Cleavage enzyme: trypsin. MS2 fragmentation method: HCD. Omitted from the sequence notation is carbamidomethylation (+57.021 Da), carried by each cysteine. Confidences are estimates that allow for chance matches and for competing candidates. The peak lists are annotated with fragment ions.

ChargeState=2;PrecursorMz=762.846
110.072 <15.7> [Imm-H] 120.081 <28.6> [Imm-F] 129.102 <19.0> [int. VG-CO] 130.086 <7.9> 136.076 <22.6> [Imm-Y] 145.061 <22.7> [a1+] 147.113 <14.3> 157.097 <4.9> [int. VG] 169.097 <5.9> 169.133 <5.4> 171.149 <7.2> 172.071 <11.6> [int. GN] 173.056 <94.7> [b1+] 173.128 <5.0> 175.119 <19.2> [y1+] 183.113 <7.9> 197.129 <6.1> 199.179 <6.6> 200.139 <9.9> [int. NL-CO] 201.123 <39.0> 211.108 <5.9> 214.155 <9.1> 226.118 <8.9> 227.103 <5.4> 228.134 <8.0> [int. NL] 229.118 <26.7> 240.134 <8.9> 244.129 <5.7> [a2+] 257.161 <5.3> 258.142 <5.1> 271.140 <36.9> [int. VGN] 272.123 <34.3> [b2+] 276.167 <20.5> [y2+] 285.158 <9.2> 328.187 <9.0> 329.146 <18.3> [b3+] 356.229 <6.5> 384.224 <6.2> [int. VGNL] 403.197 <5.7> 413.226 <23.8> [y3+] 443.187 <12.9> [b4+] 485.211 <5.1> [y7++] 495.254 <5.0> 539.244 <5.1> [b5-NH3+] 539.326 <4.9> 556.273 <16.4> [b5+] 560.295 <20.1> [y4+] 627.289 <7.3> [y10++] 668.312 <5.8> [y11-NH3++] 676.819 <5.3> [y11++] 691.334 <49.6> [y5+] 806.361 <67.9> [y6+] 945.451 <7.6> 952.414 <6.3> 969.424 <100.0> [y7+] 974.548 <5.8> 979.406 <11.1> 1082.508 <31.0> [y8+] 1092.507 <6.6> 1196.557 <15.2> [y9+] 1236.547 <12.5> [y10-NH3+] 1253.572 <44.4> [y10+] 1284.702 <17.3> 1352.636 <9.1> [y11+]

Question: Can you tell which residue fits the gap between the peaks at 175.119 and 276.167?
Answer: The step is 101.048; threonine (T) has residue mass 101.048 and matches it.

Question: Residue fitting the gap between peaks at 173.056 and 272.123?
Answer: Gap of 99.067 observed, consistent with residue mass 99.068 for valine (V).

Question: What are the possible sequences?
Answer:
1. [Carbamyl]-EVGNLYDMFHTR [99%]

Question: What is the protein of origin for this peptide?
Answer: Deoxynucleoside triphosphate triphosphohydrolase SAMHD1 (SAMHD1, Q9Y3Z3), residues 355 to 366.